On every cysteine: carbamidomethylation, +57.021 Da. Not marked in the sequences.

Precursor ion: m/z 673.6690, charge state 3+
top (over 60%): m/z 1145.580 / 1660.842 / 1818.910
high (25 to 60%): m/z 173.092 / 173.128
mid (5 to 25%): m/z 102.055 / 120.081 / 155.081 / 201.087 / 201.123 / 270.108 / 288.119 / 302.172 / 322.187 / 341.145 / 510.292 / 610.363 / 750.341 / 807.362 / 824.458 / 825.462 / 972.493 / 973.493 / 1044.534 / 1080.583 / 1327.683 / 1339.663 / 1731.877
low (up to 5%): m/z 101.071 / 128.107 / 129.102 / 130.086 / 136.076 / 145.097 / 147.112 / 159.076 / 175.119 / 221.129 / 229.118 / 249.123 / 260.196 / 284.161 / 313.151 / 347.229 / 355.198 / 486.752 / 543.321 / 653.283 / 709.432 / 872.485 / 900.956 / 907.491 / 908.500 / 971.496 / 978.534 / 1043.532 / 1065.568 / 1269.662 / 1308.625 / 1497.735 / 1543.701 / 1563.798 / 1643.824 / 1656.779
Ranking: {"AESAPVRPLSGFGPSEDFR": "98%"}
Mods: none; Calculated mass: 2017.9858 Da; Error: -0.3 ppm; Explained intensity: 63%; Measured neutral mass: 2017.985 Da; Residues whose order the peaks leave open: A1-E2, V6-R7, P8-G11, S15-D17
Assigned peaks:
| m/z | ion |
|---|---|
| 102.055 | Imm-E |
| 120.081 | Imm-F |
| 155.081 | int GP |
| 159.076 | int SA |
| 173.092 | a2 |
| 173.128 | int LS-CO |
| 175.119 | y1 |
| 201.087 | b2 |
| 201.123 | int LS |
| 270.108 | b3-H2O |
| 288.119 | b3 |
| 322.187 | y2 |
| 341.145 | b4-H2O |
| 355.198 | int SAPV |
| 653.283 | y5 |
| 750.341 | y6 |
| 807.362 | y7 |
| 900.956 | y17-H2O^2 |
| 1065.568 | b11 |
| 1269.662 | b13 |
| 1308.625 | y12 |
| 1563.798 | y14 |
| 1643.824 | y15-NH3 |
| 1660.842 | y15 |
| 1731.877 | y16 |
| 1818.910 | y17 |

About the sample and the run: Species: Nicotiana benthamiana. The sample: material: leaf nuclear fractions and isolated Cajal bodies; extract: fluorescence-activated sorted nuclei and particles, crosslink reversed; method: label-free, Orbitrap Exploris 480, top20 HCD; pooled peak list. Proteolysis was carried out with trypsin. The peak lists were processed by MaxQuant, which moves fragments of known charge to their 1+ m/z.